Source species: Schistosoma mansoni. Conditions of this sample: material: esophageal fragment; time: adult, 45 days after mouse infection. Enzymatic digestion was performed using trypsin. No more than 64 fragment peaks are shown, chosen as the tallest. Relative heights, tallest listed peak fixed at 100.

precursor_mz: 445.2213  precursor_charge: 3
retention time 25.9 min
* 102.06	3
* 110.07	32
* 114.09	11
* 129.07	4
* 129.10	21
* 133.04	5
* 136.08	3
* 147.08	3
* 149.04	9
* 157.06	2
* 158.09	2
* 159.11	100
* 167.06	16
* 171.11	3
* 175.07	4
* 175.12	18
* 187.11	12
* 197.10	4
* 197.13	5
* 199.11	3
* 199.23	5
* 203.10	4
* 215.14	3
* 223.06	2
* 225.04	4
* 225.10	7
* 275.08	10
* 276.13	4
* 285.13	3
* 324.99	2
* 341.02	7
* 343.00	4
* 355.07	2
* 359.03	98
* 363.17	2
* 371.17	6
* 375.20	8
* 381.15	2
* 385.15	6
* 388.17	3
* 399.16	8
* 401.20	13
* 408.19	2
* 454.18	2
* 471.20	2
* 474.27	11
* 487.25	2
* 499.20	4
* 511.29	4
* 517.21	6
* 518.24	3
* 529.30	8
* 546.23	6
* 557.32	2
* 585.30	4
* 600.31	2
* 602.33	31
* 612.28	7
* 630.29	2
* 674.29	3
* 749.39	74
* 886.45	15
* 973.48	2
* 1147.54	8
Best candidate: SVSSSHFQVAER, 0.99
PTMs: none
Theoretical neutral mass: 1332.6422 Da
Intensity explained: 54%
Cleavages seen: 8 of 11
Protein's organism: Schistosoma mansoni
Measured neutral mass: 1332.642 Da
Order not fixed by the main ion series: S1-V2, A10-E11
Peaks accounted for:
Imm-E	102.06
Imm-H	110.07
SS-CO internal	147.08
SS-H2O internal	157.06
y1-NH3	158.09
a2	159.11
VA internal	171.11
SS internal	175.07
y1	175.12
b2	187.11
SH-CO internal	197.10
SH internal	225.10
FQ internal	276.13
HF internal	285.13
y3	375.20
SSSH internal	399.16
y4	474.27
y8^2	487.25
y5-NH3	585.30
y5	602.33
y6	749.39
y7	886.45
y8	973.48
y10	1147.54